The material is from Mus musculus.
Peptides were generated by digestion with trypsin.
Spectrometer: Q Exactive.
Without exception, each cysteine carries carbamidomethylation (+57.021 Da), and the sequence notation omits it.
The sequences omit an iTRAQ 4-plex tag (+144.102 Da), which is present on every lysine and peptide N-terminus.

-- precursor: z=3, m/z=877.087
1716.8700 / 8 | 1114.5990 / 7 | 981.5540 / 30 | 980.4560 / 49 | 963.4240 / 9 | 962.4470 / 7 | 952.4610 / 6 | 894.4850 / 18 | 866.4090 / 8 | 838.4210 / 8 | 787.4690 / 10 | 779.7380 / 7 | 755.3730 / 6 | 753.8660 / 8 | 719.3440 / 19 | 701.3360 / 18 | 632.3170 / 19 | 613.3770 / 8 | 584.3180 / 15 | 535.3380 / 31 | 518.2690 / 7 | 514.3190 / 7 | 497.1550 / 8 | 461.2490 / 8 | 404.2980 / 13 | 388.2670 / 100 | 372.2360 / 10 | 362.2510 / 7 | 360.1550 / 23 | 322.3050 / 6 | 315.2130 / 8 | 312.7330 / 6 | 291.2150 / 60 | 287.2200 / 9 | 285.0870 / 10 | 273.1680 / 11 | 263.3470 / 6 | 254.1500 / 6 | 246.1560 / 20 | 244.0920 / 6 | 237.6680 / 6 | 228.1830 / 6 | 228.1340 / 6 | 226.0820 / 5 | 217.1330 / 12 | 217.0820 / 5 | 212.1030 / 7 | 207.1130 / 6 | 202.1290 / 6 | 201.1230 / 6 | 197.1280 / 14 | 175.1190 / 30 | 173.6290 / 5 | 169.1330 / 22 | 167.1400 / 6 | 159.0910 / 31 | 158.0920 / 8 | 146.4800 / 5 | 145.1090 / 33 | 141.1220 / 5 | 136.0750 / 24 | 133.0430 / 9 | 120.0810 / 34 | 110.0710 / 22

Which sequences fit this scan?
TSQGNSFNPVWDEEPFDFPK - 0.99

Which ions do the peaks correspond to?
291.2150 is y1, 388.2670 is y2, 535.3380 is y3, 894.4850 is y6, 246.1560 is b1, 461.2490 is b3, 518.2690 is b4, 632.3170 is b5, 719.3440 is b6, 866.4090 is b7, 980.4560 is b8, 701.3360 is b6-H2O, 962.4470 is b8-H2O, 963.4240 is b8-NH3, 838.4210 is a7, 952.4610 is a8, 169.1330 is int. PV-CO, 197.1280 is int. PV, 212.1030 is int. NP, 360.1550 is int. PFD, 120.0810 is imm(F), 159.0910 is imm(W), 145.1090 is intact tag

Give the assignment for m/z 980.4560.
The annotation at m/z 980.4560 is b8, which stands for the first 8 residues (TSQGNSFN), charge 1+.

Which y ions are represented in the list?
y1, y2, y3 and y6.